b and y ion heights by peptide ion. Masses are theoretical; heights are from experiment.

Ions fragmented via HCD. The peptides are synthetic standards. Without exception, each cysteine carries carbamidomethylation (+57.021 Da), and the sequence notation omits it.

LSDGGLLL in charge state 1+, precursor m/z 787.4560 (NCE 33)
201.123 23 b2
245.186 35 y2
430.193 68 b5
543.277 100 b6
656.361 35 b7
674.372 28 y7

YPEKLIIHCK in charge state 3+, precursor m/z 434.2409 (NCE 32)
147.113 9 y1
222.605 8 y3^2+
261.123 6 b2
279.147 9 y4^2+
307.143 75 y2
335.689 2 y5^2+
390.166 3 b3
392.231 4 y6^2+
444.202 100 y3
456.278 23 y7^2+
518.261 6 b4
520.800 20 y8^2+
557.286 60 y4
569.326 87 y9^2+
631.345 9 b5
670.370 41 y5
744.429 6 b6
783.455 44 y6
911.549 26 y7
1040.592 12 y8

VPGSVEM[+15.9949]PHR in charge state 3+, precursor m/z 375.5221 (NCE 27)
175.119 24 y1
197.128 8 b2
205.119 16 y3^2+
278.637 8 y4^2+
312.178 8 y2
341.182 16 b4
392.692 14 y6^2+
409.231 100 y3
436.208 16 y7^2+
464.719 57 y8^2+
513.245 59 y9^2+
556.266 19 y4
569.293 5 b6
685.309 32 y5
784.377 5 y6
871.409 5 y7
928.431 14 y8

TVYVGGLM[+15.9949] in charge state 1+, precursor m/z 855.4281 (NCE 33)
166.053 100 y1
201.123 46 b2
279.137 44 y2
336.159 15 y3
364.187 58 b3
393.180 54 y4
492.249 28 y5
577.298 6 b6
655.312 15 y6

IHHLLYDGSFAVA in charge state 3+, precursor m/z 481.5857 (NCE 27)
189.123 38 y2
251.150 5 b2
388.209 8 b3
389.224 2 b6^2+
446.737 12 b7^2+
475.248 20 b8^2+
501.293 8 b4
518.764 100 b9^2+
592.298 69 b10^2+
614.377 12 b5
627.817 75 b11^2+
677.351 5 b12^2+
777.441 10 b6
892.468 9 b7
949.489 9 b8
1036.521 51 b9
1183.589 6 b10
1254.627 14 b11

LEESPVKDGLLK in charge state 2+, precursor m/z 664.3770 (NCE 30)
147.113 40 y1
243.134 88 b2
260.197 22 y2
372.177 26 b3
373.281 2 y3
430.302 25 y4
435.276 31 y8^2+
459.209 14 b4
478.240 2 b9^2+
478.792 49 y9^2+
543.314 54 y10^2+
545.329 16 y5
556.261 1 b5
607.835 49 y11^2+
673.424 20 y6
772.493 8 y7
783.425 2 b7
869.545 100 y8
898.452 17 b8
955.473 8 b9
956.578 53 y9
1068.557 32 b10
1085.620 68 y10
1181.641 16 b11
1214.663 9 y11

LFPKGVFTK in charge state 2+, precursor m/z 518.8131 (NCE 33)
147.113 29 y1
248.160 6 y2
261.160 16 b2
340.211 3 y6^2+
388.737 97 y7^2+
395.229 7 y3
462.271 18 y8^2+
551.319 28 y5
679.414 17 y6
776.466 100 y7
923.535 3 y8

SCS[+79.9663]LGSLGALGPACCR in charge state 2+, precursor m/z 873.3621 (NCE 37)
175.119 17 y1
248.070 11 b2
495.180 9 y3
663.270 33 y5
720.292 100 y6
833.376 51 y7
904.413 31 y8
961.434 100 y9
1074.518 30 y10
1161.550 27 y11
1218.572 52 y12
1331.656 10 y13

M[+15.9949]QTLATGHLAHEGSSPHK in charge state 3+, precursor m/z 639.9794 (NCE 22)
276.101 33 b2
679.334 17 y13^2+
714.853 50 y14^2+
771.395 50 y15^2+
821.918 100 y16^2+

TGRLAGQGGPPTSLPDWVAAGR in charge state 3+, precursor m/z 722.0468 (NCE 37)
158.092 5 b3^2+
159.076 2 b2
175.119 13 y1
232.140 5 y2
303.178 6 y3
315.178 5 b3
374.215 22 y4
399.714 5 b9^2+
428.262 2 b4
436.225 4 y8^2+
448.241 6 b10^2+
473.283 15 y5
499.299 5 b5
547.291 2 b12^2+
556.320 3 b6
659.362 67 y6
683.859 6 y13^2+
684.379 13 b7
741.400 7 b8
753.389 3 b16^2+
774.389 21 y7
798.422 96 b9
871.442 100 y8
895.474 3 b10
984.526 8 y9
1071.558 14 y10
1172.606 7 y11
1180.607 7 b13
1269.659 21 y12
1293.691 4 b14